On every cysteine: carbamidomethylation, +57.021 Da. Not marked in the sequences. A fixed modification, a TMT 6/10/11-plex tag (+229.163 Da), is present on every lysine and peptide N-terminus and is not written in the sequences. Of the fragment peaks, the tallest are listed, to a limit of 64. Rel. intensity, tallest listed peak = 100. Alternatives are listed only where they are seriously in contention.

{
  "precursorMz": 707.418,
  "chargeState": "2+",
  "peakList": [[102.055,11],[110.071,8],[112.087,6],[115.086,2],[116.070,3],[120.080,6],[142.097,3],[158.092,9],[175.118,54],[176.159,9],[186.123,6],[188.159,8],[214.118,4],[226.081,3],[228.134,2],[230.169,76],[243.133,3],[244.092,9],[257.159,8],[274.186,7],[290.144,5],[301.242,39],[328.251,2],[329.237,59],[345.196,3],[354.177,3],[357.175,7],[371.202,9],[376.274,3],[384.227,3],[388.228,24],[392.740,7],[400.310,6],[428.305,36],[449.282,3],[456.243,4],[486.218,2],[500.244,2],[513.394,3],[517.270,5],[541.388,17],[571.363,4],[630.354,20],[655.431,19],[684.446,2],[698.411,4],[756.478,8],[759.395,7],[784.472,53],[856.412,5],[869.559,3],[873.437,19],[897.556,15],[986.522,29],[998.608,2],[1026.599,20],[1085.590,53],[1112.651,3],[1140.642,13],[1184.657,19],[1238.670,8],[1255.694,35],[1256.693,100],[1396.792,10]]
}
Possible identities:
#1 VVLNEIENVR 99%
Molecular formula: C59[13C]4H109N16[15N]O19 | Share of listed intensity explained: 74% | Organism: Nematostella vectensis | Precursor neutral mass: 1412.821 Da
Explained peaks: y(1) +R at 175.12; y(2) +V at 274.19; y(3) +N at 388.23; y(4) +E at 517.27; y(5) +I at 630.35; y(6) +E at 759.40; y(7) +N at 873.44; y(8) +L at 986.52; y(9) +V at 1085.59; b(1) +V at 329.24; b(2) +V at 428.31; b(3) +L at 541.39; b(4) +N at 655.43; b(5) +E at 784.47; b(6) +I at 897.56; b(7) +E at 1026.60; b(8) +N at 1140.64; y(1)-NH3 at 158.09; y(2)-NH3 at 257.16; y(3)-NH3 at 371.20; y(4)-NH3 at 500.24; y(7)-NH3 at 856.41; a(1) at 301.24; a(2) at 400.31; a(3) at 513.39; a(5) at 756.48; a(6) at 869.56; a(7) at 998.61; a(8) at 1112.65; precursor-H2O++ at 698.41; internal NV-CO at 186.12; internal NV at 214.12; internal NE-H2O at 226.08; internal LN at 228.13; internal EI at 243.13; internal NE at 244.09; internal LNE at 357.18; internal VLNE at 456.24; internal NEIE at 486.22; immonium E at 102.06; immonium R-NH3 at 112.09; tag ion at 230.17

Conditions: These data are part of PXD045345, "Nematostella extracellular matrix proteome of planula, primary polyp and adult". This sample is of Nematostella vectensis origin. Digestion: trypsin. Spectra were acquired on Q Exactive.